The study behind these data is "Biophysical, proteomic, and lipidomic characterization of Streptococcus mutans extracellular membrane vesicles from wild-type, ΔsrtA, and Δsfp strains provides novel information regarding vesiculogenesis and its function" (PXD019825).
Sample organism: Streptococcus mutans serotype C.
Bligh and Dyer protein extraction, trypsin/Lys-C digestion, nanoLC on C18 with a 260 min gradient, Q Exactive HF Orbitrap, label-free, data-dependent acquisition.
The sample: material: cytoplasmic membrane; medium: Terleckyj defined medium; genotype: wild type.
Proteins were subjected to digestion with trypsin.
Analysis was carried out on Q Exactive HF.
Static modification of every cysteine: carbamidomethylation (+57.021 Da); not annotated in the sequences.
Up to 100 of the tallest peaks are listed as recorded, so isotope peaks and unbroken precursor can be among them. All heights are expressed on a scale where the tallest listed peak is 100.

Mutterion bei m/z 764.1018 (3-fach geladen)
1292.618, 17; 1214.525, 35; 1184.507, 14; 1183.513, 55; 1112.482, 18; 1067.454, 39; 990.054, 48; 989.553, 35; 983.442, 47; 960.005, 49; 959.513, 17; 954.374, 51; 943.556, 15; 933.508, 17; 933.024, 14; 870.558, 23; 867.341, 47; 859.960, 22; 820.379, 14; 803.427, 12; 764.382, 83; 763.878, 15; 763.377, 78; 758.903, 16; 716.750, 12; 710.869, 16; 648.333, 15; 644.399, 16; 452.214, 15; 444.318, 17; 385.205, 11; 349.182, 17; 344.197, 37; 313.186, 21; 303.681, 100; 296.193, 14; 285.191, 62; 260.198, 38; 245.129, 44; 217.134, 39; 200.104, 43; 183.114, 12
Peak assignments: 200.104 -> b_3 | 260.198 -> y_2 | 285.191 -> a_4 | 313.186 -> b_4 | 444.318 -> y_4 | 644.399 -> y_6 | 710.869 -> b_13^2 | 758.903 -> b_14-NH3^2 | 870.558 -> y_8 | 933.024 -> y_16^2 | 959.513 -> b_18^2 | 989.553 -> y_17^2 | 990.054 -> y_17^2 iso1 | 1292.618 -> b_12
Best match: AAGIINDNRETHKLIAEALLK (confidence 90%)
Modified residues: none | Mass error: +1.3 ppm | Intensity explained: 29% | Bonds covered: 9 of 20 | Organism: Streptococcus mutans